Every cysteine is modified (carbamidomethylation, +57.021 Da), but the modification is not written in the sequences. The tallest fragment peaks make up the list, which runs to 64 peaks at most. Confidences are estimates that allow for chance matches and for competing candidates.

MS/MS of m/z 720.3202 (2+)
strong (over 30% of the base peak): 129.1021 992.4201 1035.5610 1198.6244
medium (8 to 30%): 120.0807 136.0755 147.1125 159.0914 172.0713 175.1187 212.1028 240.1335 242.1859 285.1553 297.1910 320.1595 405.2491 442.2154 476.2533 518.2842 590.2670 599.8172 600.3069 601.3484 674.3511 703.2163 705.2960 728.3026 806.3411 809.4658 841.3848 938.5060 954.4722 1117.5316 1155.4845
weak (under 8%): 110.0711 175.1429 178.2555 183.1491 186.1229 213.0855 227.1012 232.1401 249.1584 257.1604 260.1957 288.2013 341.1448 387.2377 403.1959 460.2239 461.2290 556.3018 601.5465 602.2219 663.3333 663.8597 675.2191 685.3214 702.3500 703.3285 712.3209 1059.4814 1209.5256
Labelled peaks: 992.4201: y7; 172.0713: b2; 806.3411: y6; 1155.4845: y8; 285.1553: b3; 136.0755: imm Y; 590.2670: y4; 159.0914: imm W; 705.2960: y5; 257.1604: a3
Peptide call: GNLYWTDWNRD
Conf.: very high
Close rivals: none
Calculated monoisotopic mass: 1438.6266 Da
Mass error: -0.5 ppm
Share of listed intensity explained: 23%
Cleavages seen: 6 of 10
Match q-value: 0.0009
Measured neutral mass: 1438.626 Da
Cleavage: one end was not made by the enzyme
Order taken from the database: G1-N2, W8-D11

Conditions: The sample originates from Homo sapiens. Experimental condition: material: laser-microdissected glomeruli from FFPE kidney allograft biopsy. Proteolytic enzyme: trypsin. Spectra from Orbitrap Fusion Lumos.